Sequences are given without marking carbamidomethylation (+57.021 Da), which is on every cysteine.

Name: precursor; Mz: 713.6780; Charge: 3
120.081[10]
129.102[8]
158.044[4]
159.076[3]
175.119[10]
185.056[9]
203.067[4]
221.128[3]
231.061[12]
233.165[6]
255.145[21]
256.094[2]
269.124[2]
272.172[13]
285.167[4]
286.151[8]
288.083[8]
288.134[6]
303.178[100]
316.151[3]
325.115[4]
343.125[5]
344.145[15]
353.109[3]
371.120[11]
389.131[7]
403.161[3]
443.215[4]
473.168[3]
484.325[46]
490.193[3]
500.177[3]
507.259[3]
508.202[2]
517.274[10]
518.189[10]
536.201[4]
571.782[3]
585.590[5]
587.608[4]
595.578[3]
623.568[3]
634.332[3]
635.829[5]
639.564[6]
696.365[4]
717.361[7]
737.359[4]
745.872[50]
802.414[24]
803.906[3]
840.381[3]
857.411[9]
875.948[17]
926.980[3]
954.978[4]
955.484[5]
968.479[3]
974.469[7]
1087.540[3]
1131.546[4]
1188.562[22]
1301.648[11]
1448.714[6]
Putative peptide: N[+0.9840]DGTFIGYKERPQDVDQR
ID confidence: 0.98
Other candidates: none found
Calculated mass: 2138.0029 Da | Mass error: +4.3 ppm | Protein's organism: Homo sapiens | Observed mass: 2138.012 Da | Residues whose order the peaks leave open: N1-D2, P12-D14, V15-D16
Matched peaks:
Imm-F 120.081
int(GT) 159.076
y1 175.119
a2 203.067
b2 231.061
y2-H2O 285.167
y2-NH3 286.151
b3 288.083
y2 303.178
b4-H2O 371.120
b4 389.131
y8 2+ 507.259
a5 508.202
y4 517.274
b5-H2O 518.189
b5 536.201
y9 2+ 571.782
y10 2+ 635.829
y11 2+ 717.361
y12-NH3 2+ 737.359
y12 2+ 745.872
y13 2+ 802.414
y7-NH3 840.381
y7 857.411
y14 2+ 875.948
y16 2+ 954.978
y16 2+ isotope 955.484

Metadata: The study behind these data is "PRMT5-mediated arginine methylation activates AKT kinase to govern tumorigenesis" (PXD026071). The sample material stems from Homo sapiens. The sample: strain: HEK293T; material: cells; genotype: HA-AKT1 overexpression; time: 48 h post transfection; extract: HA immunoprecipitation, AKT1 gel band. Protease used: trypsin. Measured on Orbitrap Fusion Lumos (HCD).